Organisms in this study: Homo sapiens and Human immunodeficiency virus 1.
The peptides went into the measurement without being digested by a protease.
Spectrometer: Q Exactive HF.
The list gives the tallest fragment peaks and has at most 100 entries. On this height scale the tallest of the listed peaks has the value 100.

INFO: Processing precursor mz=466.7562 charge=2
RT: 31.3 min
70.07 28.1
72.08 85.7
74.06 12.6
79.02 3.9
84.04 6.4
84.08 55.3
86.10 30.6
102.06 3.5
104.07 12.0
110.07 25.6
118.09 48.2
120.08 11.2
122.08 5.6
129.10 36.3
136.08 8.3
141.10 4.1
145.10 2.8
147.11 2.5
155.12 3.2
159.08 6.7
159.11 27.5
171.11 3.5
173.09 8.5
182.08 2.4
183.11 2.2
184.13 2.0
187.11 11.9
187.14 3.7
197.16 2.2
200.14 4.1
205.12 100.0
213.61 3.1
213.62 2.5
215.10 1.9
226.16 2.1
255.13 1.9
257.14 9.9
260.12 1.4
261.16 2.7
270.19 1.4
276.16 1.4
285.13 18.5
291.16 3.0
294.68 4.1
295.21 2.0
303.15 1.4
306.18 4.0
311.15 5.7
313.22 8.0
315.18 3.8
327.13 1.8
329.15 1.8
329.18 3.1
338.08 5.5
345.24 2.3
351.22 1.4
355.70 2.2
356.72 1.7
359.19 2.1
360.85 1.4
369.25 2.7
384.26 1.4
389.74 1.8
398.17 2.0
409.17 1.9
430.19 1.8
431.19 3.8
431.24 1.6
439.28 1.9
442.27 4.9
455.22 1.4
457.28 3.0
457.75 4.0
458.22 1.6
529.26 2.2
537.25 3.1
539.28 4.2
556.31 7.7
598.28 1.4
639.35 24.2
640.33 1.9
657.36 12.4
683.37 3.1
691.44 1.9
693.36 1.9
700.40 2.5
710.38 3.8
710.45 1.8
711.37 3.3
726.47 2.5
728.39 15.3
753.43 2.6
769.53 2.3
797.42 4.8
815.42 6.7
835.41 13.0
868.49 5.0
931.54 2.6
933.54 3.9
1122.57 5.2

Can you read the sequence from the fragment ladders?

From precursor m/z 466.7562 and charge 2+, the neutral mass comes to 931.498 Da.

The y series is read from the C-terminus and starts from water plus a proton (19.018):
y1 118.09: +99.07 = V
y2 205.12: +87.03 = S
y3 276.16: +71.04 = A
Gap between the last y ion and the whole peptide (MH+): 656.35 = a gap, left open

The b series is read from the N-terminus and starts from a proton (1.007):
b2 200.14: +199.13 = a gap consistent with A + K
b3 313.22: +113.08 = L/I
b4 442.27: +129.05 = E
b5 556.31: +114.04 = N
b6 657.36: +101.05 = T
b7 728.39: +71.03 = A
b8 815.42: +87.03 = S
What remains between the final b ion and the whole peptide (MH+, less water)? 99.07 = V

Result: (199.13 Da)LENTASV, incomplete where a mass is shown. Read L as L or I.

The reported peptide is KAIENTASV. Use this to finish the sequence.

199.13 = KA (calculated 199.132)
Whole peptide: calculated 931.497 Da, measured 931.498.

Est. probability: 0.99
Explained peaks:
- imm. V, 72.08
- imm. T, 74.06
- imm. E-H2O, 84.04
- imm. K-NH3, 84.08
- imm. L/I, 86.10
- imm. E, 102.06
- y1, 118.09
- int. TA-CO, 145.10
- int. AS, 159.08
- int. TA, 173.09
- b2-NH3, 183.11
- y2-H2O, 187.11
- b2, 200.14
- y2, 205.12
- int. TAS, 260.12
- y3, 276.16
- b3-H2O, 295.21
- b3, 313.22
- b6++, 329.18
- b7-H2O++, 355.70
- y4-H2O, 359.19
- b4, 442.27
- parent-H2O++, 457.75
- int. IENT, 458.22
- b5-NH3, 539.28
- b5, 556.31
- b6-H2O, 639.35
- b6-NH3, 640.33
- b6, 657.36
- a7, 700.40
- b7-H2O, 710.38
- b7-NH3, 711.37
- b7, 728.39
- b8-H2O, 797.42
- b8, 815.42